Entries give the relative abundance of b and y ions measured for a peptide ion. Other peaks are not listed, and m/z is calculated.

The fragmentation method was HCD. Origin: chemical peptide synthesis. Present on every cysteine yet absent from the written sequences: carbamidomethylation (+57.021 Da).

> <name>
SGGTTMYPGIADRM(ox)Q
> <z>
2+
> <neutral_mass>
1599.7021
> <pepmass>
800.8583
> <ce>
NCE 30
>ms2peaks
145.06 | 20 b2
147.08 | 90 y1
202.08 | 30 b3
303.13 | 30 b4
404.18 | 40 b5
450.21 | 40 y3
452.22 | 90 y8 2+
533.75 | 50 y9 2+
535.22 | 60 b6
565.24 | 40 y4
636.28 | 120 y5
698.28 | 40 b7
749.36 | 20 y6
806.38 | 70 y7
903.44 | 999 y8
1066.50 | 250 y9
1197.54 | 100 y10
1298.59 | 50 y11
$$$$

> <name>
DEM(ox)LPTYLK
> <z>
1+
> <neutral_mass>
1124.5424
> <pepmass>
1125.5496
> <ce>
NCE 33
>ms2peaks
147.11 | 50 y1
245.08 | 70 b2
260.20 | 60 y2
392.11 | 589 b3
423.26 | 180 y3
505.20 | 170 b4
524.31 | 60 y4
602.25 | 20 b5
621.36 | 999 y5
703.30 | 20 b6
734.44 | 100 y6
866.36 | 50 b7
881.48 | 40 y7
1010.52 | 30 y8
$$$$

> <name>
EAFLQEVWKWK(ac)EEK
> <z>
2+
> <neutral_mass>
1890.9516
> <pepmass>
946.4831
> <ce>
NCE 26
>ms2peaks
201.09 | 130 b2
276.16 | 140 y2
348.16 | 539 b3
405.20 | 250 y3
575.30 | 350 y4
589.30 | 110 b5
716.37 | 260 y10 2+
718.34 | 280 b6
761.38 | 529 y5
772.91 | 470 y11 2+
817.41 | 290 b7
846.44 | 559 y12 2+
881.96 | 140 y13 2+
889.48 | 460 y6
1075.56 | 999 y7
1174.63 | 599 y8
1303.67 | 599 y9
1431.73 | 509 y10
1487.77 | 140 b11
$$$$

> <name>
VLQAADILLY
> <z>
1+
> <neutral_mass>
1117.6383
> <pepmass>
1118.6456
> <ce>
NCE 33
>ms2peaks
213.16 | 210 b2
295.17 | 40 y2
341.22 | 430 b3
412.26 | 280 b4
483.29 | 240 b5
598.32 | 999 b6
711.40 | 719 b7
824.49 | 270 b8
$$$$

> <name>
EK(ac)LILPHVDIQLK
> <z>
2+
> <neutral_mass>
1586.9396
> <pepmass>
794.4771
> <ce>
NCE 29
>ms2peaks
147.11 | 50 y1
260.20 | 50 y2
300.16 | 290 b2
388.26 | 20 y3
413.24 | 400 b3
426.75 | 30 y7 2+
475.28 | 90 y8 2+
501.34 | 70 y4
526.32 | 250 b4
531.82 | 40 y9 2+
588.36 | 20 y10 2+
616.37 | 70 y5
639.41 | 70 b5
644.90 | 40 y11 2+
664.88 | 20 b11 2+
715.43 | 50 y6
729.96 | 40 y12 2+
852.49 | 80 y7
873.52 | 20 b7
949.55 | 999 y8
972.59 | 20 b8
1062.63 | 360 y9
1087.61 | 30 b9
1175.71 | 220 y10
1200.70 | 20 b10
1288.80 | 160 y11
1328.76 | 30 b11
1441.84 | 20 b12
$$$$

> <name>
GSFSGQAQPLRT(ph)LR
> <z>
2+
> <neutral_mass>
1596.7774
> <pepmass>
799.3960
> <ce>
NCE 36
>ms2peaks
175.12 | 999 y1
288.20 | 709 y2
379.16 | 150 b4
635.28 | 260 b7
835.45 | 240 y6
1129.57 | 170 b11
$$$$

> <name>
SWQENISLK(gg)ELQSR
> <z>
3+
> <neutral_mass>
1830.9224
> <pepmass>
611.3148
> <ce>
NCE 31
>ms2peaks
175.12 | 100 y1
262.15 | 310 y2
274.12 | 859 b2
390.21 | 440 y3
402.18 | 100 b3
437.74 | 360 y6 2+
494.28 | 280 y7 2+
503.29 | 509 y4
531.22 | 30 b4
537.80 | 290 y8 2+
594.34 | 140 y9 2+
632.34 | 999 y5
645.26 | 80 b5
651.36 | 130 y10 2+
715.88 | 220 y11 2+
758.35 | 100 b6
779.91 | 330 y12 2+
845.38 | 30 b7
874.47 | 659 y6
987.56 | 340 y7
1074.59 | 879 y8
1187.67 | 80 y9
1301.72 | 90 y10
$$$$

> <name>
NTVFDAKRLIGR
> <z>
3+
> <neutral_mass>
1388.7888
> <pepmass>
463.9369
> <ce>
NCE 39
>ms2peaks
175.12 | 859 y1
216.10 | 180 b2
232.14 | 20 y2
307.71 | 60 y5 2+
315.17 | 50 b3
345.22 | 50 y3
371.76 | 110 y6 2+
407.27 | 999 y7 2+
462.23 | 20 b4
464.79 | 340 y8 2+
538.32 | 709 y9 2+
587.86 | 240 y10 2+
614.41 | 90 y5
638.38 | 40 y11 2+
813.54 | 10 y7
928.57 | 10 y8
$$$$

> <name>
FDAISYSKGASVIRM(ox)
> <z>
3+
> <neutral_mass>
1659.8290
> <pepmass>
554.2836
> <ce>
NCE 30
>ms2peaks
263.10 | 789 b2
322.15 | 40 y2
334.14 | 539 b3
435.24 | 100 y3
439.25 | 110 y8 2+
447.22 | 30 b4
482.77 | 180 y9 2+
534.31 | 40 y4
564.30 | 180 y10 2+
607.81 | 999 y11 2+
621.34 | 120 y5
664.36 | 390 y12 2+
692.38 | 80 y6
699.87 | 739 y13 2+
748.40 | 40 b14 2+
749.40 | 430 y7
757.39 | 430 y14 2+
877.49 | 50 y8
964.52 | 100 y9
1127.59 | 20 y10
1214.62 | 20 y11
$$$$

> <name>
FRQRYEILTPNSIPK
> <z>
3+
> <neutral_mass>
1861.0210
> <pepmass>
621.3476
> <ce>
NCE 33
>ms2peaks
147.11 | 150 y1
244.17 | 999 y2
294.67 | 10 b4 2+
304.18 | 10 b2
357.25 | 10 y3
440.72 | 50 b6 2+
497.27 | 30 b7 2+
553.81 | 50 b8 2+
604.33 | 250 b9 2+
655.38 | 20 y6
709.88 | 300 b11 2+
753.40 | 769 b12 2+
756.43 | 10 y7
809.94 | 280 b13 2+
$$$$

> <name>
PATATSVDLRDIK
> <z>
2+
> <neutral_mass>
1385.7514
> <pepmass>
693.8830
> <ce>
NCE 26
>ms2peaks
147.11 | 370 y1
169.10 | 500 b2
260.20 | 999 y2
270.14 | 480 b3
341.18 | 310 b4
375.22 | 50 y3
442.23 | 180 b5
523.80 | 40 y9 2+
529.26 | 60 b6
531.32 | 80 y4
559.31 | 50 y10 2+
564.29 | 240 b11 2+
609.84 | 529 y11 2+
620.83 | 180 b12 2+
628.33 | 20 b7
644.41 | 500 y5
645.36 | 190 y12 2+
743.36 | 170 b8
759.44 | 220 y6
858.50 | 140 y7
945.54 | 340 y8
1012.54 | 20 b10
1046.58 | 370 y9
1117.62 | 190 y10
1127.57 | 390 b11
1218.67 | 240 y11
1240.65 | 80 b12
1289.71 | 80 y12
$$$$

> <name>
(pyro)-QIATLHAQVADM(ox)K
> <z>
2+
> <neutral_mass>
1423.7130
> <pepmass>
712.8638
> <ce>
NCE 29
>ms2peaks
147.11 | 180 y1
225.12 | 10 b2
294.15 | 999 y2
296.16 | 110 b3
397.21 | 440 b4
409.18 | 200 y3
423.73 | 20 b8 2+
458.22 | 340 y8 2+
473.26 | 30 b9 2+
480.21 | 230 y4
510.29 | 50 b5
514.76 | 120 y9 2+
565.29 | 160 y10 2+
566.29 | 10 b11 2+
579.28 | 130 y5
600.81 | 120 y11 2+
647.35 | 470 b6
707.34 | 130 y6
718.39 | 280 b7
778.38 | 400 y7
846.45 | 340 b8
915.44 | 410 y8
945.52 | 310 b9
1016.55 | 200 b10
1028.52 | 90 y9
1129.57 | 20 y10
1131.58 | 689 b11
1200.60 | 10 y11
1278.61 | 60 b12
$$$$

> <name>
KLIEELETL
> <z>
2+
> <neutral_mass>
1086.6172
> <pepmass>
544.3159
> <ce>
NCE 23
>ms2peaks
132.10 | 390 y1
233.15 | 759 y2
242.19 | 20 b2
355.27 | 120 b3
362.19 | 60 y3
363.72 | 10 b6 2+
428.24 | 60 b7 2+
475.28 | 30 y4
478.77 | 190 b8 2+
484.31 | 80 b4
604.32 | 20 y5
613.36 | 140 b5
726.44 | 220 b6
733.36 | 40 y6
855.48 | 999 b7
956.53 | 629 b8
$$$$